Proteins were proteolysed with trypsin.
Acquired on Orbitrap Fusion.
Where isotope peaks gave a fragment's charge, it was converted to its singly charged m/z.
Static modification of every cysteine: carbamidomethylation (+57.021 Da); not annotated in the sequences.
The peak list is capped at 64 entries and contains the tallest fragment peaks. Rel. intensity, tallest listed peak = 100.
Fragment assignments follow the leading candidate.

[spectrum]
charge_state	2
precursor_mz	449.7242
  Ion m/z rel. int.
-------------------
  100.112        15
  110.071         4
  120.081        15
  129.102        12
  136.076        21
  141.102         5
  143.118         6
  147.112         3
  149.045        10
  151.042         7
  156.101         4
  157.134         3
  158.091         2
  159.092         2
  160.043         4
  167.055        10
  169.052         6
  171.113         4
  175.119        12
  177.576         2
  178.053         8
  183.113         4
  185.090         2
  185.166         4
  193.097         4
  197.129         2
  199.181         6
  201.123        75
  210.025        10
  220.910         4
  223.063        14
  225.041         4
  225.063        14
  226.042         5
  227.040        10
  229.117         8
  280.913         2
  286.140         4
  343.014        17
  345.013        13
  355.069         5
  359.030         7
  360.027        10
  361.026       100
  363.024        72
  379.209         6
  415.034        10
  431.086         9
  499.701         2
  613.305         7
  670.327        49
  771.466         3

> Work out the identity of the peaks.
175.119 is y1, 379.209 is y3, 613.305 is y5, 670.327 is y6, 229.117 is b2, 286.140 is b3, 158.091 is y1-NH3, 201.123 is a2, 120.081 is F immonium, 136.076 is Y immonium

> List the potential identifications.
- DLGYAGFR, probability 85%

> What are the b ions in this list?
b2 and b3.

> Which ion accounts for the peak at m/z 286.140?
m/z 286.140 is assigned as b3, that is, the first 3 residues (DLG), charge 1+.